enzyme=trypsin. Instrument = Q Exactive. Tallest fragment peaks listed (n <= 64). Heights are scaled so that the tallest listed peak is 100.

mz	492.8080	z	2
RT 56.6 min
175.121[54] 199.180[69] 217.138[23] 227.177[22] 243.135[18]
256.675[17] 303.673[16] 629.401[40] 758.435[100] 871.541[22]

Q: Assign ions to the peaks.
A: 175.121: y1, 629.401: y5, 758.435: y6, 871.541: y7, 227.177: b2, 199.180: a2, 243.135: LE internal

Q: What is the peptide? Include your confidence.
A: ILELLVER
Reliability: almost certain
Close rivals: none